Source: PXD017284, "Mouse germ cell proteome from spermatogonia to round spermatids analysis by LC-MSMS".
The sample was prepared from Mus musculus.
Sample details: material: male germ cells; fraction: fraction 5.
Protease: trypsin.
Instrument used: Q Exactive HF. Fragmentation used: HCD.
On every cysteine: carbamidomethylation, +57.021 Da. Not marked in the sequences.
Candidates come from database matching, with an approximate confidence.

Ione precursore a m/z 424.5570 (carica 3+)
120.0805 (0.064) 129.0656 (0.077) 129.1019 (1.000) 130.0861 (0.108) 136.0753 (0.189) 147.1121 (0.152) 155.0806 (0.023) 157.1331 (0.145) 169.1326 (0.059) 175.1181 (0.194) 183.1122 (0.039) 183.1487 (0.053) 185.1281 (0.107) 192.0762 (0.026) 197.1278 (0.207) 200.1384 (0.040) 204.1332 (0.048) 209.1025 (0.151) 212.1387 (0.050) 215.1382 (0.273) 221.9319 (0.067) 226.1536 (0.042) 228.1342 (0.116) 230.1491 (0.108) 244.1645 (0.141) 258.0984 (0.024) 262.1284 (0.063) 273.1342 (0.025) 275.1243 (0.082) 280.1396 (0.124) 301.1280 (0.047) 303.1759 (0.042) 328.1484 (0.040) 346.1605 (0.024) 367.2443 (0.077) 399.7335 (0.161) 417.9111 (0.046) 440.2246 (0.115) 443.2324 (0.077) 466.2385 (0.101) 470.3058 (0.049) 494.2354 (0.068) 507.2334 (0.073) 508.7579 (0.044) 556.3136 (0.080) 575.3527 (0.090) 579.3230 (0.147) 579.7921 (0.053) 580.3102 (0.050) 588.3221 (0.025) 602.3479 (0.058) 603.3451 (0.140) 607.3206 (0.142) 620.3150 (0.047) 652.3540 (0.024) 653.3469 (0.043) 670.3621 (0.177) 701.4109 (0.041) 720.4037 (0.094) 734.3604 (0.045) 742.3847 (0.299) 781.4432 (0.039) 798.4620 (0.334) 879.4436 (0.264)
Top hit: LAAHHYLYQR
Confidence: 99%
Chemical formula: C59H86N18O14
Precursor mass error: -6.2 ppm
Bonds covered: 9 of 9
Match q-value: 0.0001
Species: Mus musculus
Measured neutral mass: 1270.649 Da
Order taken from the database: none
Fragment ions:
mz,ion
136.0753,imm Y
157.1331,a2
175.1181,y1
185.1281,b2
280.1396,internal-AAH
303.1759,y2
346.1605,internal-AHH
440.2246,y6++
466.2385,y3
508.7579,y7++
579.3230,y4
579.7921,y9++
742.3847,y5
879.4436,y6